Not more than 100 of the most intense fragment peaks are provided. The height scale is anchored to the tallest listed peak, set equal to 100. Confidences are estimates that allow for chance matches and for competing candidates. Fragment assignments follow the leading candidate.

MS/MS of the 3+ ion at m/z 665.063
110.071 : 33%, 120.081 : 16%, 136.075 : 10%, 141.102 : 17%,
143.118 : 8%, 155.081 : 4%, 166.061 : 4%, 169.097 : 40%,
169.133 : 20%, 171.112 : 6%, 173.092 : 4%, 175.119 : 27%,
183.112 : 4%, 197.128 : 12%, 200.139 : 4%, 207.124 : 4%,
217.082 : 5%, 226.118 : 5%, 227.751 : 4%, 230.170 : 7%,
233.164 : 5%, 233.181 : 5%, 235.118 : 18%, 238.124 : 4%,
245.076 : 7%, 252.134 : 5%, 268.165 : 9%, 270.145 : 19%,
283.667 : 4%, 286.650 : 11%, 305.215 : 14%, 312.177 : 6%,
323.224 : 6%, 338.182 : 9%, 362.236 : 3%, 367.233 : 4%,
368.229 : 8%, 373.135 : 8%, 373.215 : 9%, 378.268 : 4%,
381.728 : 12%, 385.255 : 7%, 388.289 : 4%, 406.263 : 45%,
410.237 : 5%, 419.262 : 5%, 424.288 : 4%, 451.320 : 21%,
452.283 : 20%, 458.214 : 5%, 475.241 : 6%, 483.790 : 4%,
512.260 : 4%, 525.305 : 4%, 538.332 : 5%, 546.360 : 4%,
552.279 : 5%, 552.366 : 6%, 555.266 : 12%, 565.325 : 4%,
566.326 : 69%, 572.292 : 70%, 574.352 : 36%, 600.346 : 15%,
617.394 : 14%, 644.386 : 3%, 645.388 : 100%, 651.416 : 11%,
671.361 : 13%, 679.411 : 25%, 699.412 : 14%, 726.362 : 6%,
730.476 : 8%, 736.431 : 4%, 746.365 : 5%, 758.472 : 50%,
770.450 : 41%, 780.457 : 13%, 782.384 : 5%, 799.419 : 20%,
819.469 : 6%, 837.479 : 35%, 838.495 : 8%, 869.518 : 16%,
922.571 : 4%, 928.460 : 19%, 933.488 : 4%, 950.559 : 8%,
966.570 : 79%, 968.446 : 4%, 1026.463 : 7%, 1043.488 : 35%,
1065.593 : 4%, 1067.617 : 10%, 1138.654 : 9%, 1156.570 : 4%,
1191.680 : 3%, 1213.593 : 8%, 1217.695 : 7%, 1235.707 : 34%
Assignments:
175.119	y1 +R
385.255	y3 +PI
600.346	y5 +SQ
699.412	y6 +V
770.450	y7 +A
869.518	y8 +V
966.570	y9 +P
483.790	y9++
1067.617	y10 +T
1138.654	y11 +A
1235.707	y12 +P
406.263	b1 +(+304.21)-T
574.352	b3 +PA
645.388	b4 +A
758.472	b5 +I
368.229	y3-NH3
525.305	y10-H2O++
1217.695	y12-H2O
378.268	a1
546.360	a3
617.394	a4
730.476	a5
252.134	int. PAT-H2O
268.165	int. PVA
270.145	int. PAT
367.233	int. PVAV
305.215	intact tag
Shortlist:
1. (+304.21)-TPAAIPATPVAVSQPIR (confidence 99%)
Elemental formula: C84[13C]7H154N22[15N]2O25
Share of listed intensity explained: 42%
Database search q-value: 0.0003
Source protein: Afadin (AFDN, P55196)
Taxon: Homo sapiens
Residues the ladder does not order: P2-A3, S13-Q14, P15-I16

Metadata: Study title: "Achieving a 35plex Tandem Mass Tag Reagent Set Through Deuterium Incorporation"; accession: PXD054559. The biological source of the sample is Homo sapiens. Conditions of this sample: material: cells. Digestion protease: trypsin. The method of fragmentation was HCD.